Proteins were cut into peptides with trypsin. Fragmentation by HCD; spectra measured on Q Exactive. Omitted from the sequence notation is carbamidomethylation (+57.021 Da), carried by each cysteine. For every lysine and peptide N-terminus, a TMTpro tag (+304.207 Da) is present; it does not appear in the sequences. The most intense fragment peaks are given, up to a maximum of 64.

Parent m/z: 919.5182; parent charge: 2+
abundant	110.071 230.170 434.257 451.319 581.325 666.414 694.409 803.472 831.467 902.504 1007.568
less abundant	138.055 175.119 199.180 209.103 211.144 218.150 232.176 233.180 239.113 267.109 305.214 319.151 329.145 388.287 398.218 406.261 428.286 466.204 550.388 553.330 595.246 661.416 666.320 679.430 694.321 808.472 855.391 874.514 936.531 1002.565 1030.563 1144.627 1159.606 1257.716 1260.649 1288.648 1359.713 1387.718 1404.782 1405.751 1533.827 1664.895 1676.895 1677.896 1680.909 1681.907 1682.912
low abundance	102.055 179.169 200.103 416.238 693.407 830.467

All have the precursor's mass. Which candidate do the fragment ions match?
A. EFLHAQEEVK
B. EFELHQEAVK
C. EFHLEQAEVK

Final answer: A, EFLHAQEEVK. A count of matched b and y ions gives 18 for A, 8 for B and 12 for C.

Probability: 99%
Fragment assignments: 694.409 b3, 581.325 b2, 434.257 b1, 831.467 b4, 451.319 y1, 803.472 a4, 1007.568 y6, 902.504 b5, 110.071 imm H, 666.414 a3, 305.214 tag ion, 1288.648 b8, 550.388 y2, 1144.627 y7, 553.330 a2, 406.261 a1, 1030.563 b6, 808.472 y4, 1159.606 b7, 679.430 y3, 936.531 y5, 1387.718 b9, 209.103 int. HA, 874.514 a5, 398.218 int. FLH, 1404.782 y9, 466.204 int. HAQE, 1257.716 y8, 661.416 y3-H2O, 1260.649 a8, 1002.565 a6, 1359.713 a9, 329.145 int. AQE, 200.103 int. AQ, 102.055 imm E